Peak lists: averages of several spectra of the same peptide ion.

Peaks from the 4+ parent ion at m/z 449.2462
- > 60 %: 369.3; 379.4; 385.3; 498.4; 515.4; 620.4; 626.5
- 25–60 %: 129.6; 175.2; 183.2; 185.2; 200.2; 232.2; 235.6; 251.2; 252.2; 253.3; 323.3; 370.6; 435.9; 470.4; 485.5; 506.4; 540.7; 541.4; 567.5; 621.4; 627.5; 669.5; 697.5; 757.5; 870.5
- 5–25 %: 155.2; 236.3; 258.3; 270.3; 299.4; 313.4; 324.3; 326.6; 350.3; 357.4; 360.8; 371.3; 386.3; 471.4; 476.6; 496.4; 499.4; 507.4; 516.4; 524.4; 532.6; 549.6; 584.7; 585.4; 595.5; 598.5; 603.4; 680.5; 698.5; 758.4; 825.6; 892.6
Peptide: LRDLQAQVLHNHHGR
Chance of being right: 0.99
Alternative assignments: -
Modifications: none
Calculated mass: 1792.9557 Da
Intensity explained: 59%
Fragment annotation:
- 385.3: b(3)
- 379.4: y(6)++
- 620.4: y(5)
- 626.5: b(5)
- 498.4: b(4)
- 369.3: y(3)
- 506.4: y(4)
- 757.5: y(6)
- 435.9: y(7)++
- 232.2: y(2)
- 485.5: y(8)++
- 253.3: b(2)-NH3
- 697.5: b(6)
- 621.4: y(5) iso1
- 175.2: y(1)
- 185.2: y(3)++
- 627.5: b(5) iso1
- 669.5: a(6)
- 870.5: y(7)
- 758.4: y(6) iso1
- 603.4: y(5)-NH3
- 386.3: b(3) iso1
- 499.4: b(4) iso1
- 825.6: b(7)
- 598.5: a(5)
- 507.4: y(4) iso1
- 549.6: y(9)++
- 357.4: a(3)
- 698.5: b(6) iso1
- 270.3: b(2)

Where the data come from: The biological source of the sample is Zea mays. Frag. method: HCD. The fragment scans are low resolution (about ±0.5 m/z).